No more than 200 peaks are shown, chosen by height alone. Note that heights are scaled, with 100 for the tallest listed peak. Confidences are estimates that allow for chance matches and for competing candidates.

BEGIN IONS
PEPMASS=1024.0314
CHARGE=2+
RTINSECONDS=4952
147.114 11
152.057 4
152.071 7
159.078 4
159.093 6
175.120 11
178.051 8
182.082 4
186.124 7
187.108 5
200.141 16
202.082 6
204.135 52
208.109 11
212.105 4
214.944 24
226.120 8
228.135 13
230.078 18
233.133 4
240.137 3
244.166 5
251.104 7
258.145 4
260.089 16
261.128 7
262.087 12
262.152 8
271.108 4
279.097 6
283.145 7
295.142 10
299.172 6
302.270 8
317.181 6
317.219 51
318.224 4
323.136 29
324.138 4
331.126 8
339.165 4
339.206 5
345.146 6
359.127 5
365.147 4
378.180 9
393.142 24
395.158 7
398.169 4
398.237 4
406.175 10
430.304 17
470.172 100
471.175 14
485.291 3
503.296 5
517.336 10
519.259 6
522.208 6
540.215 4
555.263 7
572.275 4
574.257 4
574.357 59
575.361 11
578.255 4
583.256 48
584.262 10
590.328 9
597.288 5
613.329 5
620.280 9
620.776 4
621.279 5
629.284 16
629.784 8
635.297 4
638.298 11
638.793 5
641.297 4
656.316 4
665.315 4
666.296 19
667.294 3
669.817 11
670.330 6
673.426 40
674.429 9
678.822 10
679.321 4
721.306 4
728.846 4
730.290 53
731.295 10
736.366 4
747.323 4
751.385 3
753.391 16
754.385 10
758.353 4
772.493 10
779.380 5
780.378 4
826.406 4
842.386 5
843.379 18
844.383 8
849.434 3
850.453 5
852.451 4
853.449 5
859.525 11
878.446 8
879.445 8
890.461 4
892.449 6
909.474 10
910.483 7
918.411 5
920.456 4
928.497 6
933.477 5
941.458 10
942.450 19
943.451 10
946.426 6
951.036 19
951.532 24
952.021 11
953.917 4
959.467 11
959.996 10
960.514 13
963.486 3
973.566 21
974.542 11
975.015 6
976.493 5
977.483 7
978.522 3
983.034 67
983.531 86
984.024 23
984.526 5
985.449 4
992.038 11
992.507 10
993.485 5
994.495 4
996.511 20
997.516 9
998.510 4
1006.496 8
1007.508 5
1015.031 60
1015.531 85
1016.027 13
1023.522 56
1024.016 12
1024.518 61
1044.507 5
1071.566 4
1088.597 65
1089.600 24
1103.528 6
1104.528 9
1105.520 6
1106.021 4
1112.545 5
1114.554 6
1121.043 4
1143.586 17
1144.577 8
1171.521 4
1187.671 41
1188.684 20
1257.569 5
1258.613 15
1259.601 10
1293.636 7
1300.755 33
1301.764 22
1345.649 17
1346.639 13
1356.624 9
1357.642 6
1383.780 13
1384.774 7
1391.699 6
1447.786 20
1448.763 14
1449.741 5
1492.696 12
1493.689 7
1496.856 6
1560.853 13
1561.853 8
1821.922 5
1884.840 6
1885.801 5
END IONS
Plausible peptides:
  QPGGM[+15.9949]LM[+15.9949]LVDNSVVGSIIGK: confident, 99%
Mods: oxidation on M5 and oxidation on M7
Precursor error: -0.3 ppm
Share of listed intensity explained: 49%
Bond coverage: 18 of 19
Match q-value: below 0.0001
Protein match: K Homology domain-containing protein (Esi_0037_0044, D8LLL1)
Protein positions: 569-588
Neutral mass: 2046.048 Da
Peak labels:
147.114	y1
186.124	y2-H2O
187.108	y2-NH3
202.082	int(NS)
204.135	y2
208.109	b2-H2O
212.105	int(PGG)
226.120	b2
230.078	int(DN)
233.133	int(M[+15.9949]L-CO)
240.137	int(GSI-H2O)
258.145	int(GSI)
261.128	int(M[+15.9949]L)
262.087	int(GGM[+15.9949])
283.145	b3
317.219	y3
318.224	y3 13C
323.136	b4-NH3
324.138	b4-NH3 13C
430.304	y4
470.172	b5-NH3
471.175	b5-NH3 13C
517.336	y5
574.357	y6
575.361	y6 13C
583.256	b6-NH3
584.262	b6-NH3 13C
673.426	y7
674.429	y7 13C
730.290	b7-NH3
731.295	b7-NH3 13C
747.323	b7
772.493	y8
842.386	b8-H2O
843.379	b8-NH3
844.383	b8-NH3 13C
859.525	y9
941.458	b9-H2O
942.450	b9-NH3
943.451	b9-NH3 13C
959.467	b9
959.996	y19 2+
973.566	y10
992.038	prec-CH4SO 2+
1015.031	prec-H2O 2+
1015.531	prec-NH3 2+
1016.027	prec-NH3 2+ 13C
1071.566	y11-NH3
1088.597	y11
1089.600	y11 13C
1171.521	b11-NH3
1187.671	y12
1188.684	y12 13C
1257.569	b12-H2O
1300.755	y13
1301.764	y13 13C
1356.624	b13-H2O
1383.780	y14-CH4SO
1384.774	y14-CH4SO 13C
1447.786	y14
1560.853	y15
1561.853	y15 13C

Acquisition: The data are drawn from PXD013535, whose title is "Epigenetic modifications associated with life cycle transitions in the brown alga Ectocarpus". Organism: Ectocarpus siliculosus. Experimental condition: strain: Ec32; material: histones from isolated nuclei; extract: acid-extracted histones, SDS-PAGE gel band, protease digest. Protease: trypsin. These are HCD spectra acquired on Q Exactive HF-X.